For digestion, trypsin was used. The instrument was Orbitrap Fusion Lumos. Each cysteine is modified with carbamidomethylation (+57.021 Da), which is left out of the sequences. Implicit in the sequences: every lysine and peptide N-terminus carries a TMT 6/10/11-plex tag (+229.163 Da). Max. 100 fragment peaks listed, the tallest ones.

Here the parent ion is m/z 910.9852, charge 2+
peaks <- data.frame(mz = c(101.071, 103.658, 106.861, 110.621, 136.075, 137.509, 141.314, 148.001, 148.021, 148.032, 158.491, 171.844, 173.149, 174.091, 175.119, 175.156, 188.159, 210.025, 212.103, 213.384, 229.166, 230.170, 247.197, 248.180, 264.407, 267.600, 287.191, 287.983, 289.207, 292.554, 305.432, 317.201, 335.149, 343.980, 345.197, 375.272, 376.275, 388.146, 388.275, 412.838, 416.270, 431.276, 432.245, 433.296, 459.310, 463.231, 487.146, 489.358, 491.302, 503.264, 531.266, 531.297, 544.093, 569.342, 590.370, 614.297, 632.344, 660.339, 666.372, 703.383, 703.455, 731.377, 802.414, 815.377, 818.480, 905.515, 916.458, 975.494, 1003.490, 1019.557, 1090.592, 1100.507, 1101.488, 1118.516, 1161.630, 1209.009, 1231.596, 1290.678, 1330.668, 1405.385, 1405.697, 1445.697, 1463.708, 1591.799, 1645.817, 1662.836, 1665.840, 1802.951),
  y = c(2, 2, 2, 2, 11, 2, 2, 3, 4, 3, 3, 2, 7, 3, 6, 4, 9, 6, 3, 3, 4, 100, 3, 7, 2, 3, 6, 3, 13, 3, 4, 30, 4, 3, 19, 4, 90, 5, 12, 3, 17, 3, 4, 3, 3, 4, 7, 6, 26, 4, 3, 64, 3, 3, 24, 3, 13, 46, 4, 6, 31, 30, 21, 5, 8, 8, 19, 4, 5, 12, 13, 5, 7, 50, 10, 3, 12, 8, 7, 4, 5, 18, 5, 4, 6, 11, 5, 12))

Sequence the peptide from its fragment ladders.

Since the precursor at m/z 910.9852 has charge 2+, its neutral mass is 1819.956 Da.

The y series goes from the C-terminus, and its starting value is water plus a proton (19.018):
y1 376.275: +357.257 = K(+229.16)
y2 491.302: +115.027 = D
y3 590.370: +99.068 = V
y4 703.455: +113.085 = L/I
y5 818.480: +115.025 = D
y6 905.515: +87.035 = S
y7 1019.557: +114.042 = N
y8 1090.592: +71.035 = A
y9 1161.630: +71.038 = A
y10 1290.678: +129.048 = E
y11 1405.697: +115.019 = D
From the last y ion up to MH+: 415.27 = a gap that may be S + V, after taking off the terminal +229.16 (this step gives no order)

Starting from a proton (1.007), the b series reads from the N-terminus:
b1 317.201: +316.194 = S with the terminal +229.16
b2 416.270: +99.069 = V
b3 531.297: +115.027 = D
b4 660.339: +129.042 = E
b5 731.377: +71.038 = A
b6 802.414: +71.037 = A
b7 916.458: +114.044 = N
b8 1003.490: +87.032 = S
b9 1118.516: +115.026 = D
b10 1231.596: +113.080 = L/I
b11 1330.668: +99.072 = V
b12 1445.697: +115.029 = D
The last b ion falls 357.26 short of MH+ minus water, which corresponds to K(+229.16)

Spectrum assigned to SVDEAANSDIVDK (calc. 1819.957 Da). The masses do not tell L from I, so that choice is not read from the ladders.

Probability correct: 99%
Ions assigned:
ion	m/z
cleaved tag	230.170
a1	289.207
b1	317.201
y1	376.275
internal ANSD	388.146
a2	388.275
b2	416.270
y2	491.302
b3	531.297
y3	590.370
a4	632.344
b4	660.339
a5	703.383
y4	703.455
b5	731.377
b6	802.414
y5	818.480
y6	905.515
b7	916.458
a8	975.494
b8	1003.490
y7	1019.557
y8	1090.592
b9-H2O	1100.507
b9-NH3	1101.488
b9	1118.516
y9	1161.630
b10	1231.596
y10	1290.678
b11	1330.668
y11	1405.697
b12	1445.697